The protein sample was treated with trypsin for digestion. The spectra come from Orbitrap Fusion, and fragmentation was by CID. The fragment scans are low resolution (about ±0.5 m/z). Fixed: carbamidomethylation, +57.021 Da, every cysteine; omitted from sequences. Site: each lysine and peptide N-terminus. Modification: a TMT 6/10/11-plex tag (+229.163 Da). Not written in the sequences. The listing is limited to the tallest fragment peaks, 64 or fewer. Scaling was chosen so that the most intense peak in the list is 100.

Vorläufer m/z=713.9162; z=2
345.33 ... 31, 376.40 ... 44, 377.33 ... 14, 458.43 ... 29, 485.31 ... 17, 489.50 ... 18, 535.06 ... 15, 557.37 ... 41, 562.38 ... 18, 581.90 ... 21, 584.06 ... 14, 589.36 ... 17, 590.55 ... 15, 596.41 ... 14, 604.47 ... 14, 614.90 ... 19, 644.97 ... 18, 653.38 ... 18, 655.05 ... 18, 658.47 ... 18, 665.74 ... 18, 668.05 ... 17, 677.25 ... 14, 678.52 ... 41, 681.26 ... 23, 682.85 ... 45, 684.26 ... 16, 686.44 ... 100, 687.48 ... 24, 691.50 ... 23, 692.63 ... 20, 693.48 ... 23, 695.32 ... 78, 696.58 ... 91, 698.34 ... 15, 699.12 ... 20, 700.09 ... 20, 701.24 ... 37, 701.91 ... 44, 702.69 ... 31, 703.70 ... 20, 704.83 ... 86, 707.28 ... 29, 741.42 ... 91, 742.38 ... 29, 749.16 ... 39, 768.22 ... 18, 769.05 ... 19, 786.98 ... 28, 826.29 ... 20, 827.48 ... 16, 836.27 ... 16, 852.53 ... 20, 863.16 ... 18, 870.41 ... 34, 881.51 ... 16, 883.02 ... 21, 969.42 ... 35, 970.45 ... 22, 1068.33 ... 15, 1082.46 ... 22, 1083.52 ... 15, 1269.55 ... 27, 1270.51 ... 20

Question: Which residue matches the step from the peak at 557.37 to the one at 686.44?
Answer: Taking the difference yields 129.07, in agreement with glutamate (E), residue mass 129.04.

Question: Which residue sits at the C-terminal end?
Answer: Arginine, written R.

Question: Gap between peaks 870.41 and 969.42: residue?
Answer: Observed 99.01, residue mass 99.07, matched to valine (V).

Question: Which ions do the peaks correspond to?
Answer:
345.33 → b1
458.43 → y4 or b2
485.31 → y8(2+)
557.37 → b3
658.47 → a4
686.44 → b4
687.48 → b4 M+1
704.83 → precursor-H2O(2+)
741.42 → y6
742.38 → y6 M+1
852.53 → y7-H2O
870.41 → y7
969.42 → y8
970.45 → y8 M+1
1082.46 → y9
1083.52 → y9 M+1

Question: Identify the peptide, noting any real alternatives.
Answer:
  DLVEPWVAIR: confident, 98%

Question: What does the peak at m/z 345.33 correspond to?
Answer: Ion: b1. m/z: 345.33. Corresponds to the first residue (D), charge 1+.

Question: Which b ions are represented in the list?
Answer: b1, b3 and b4.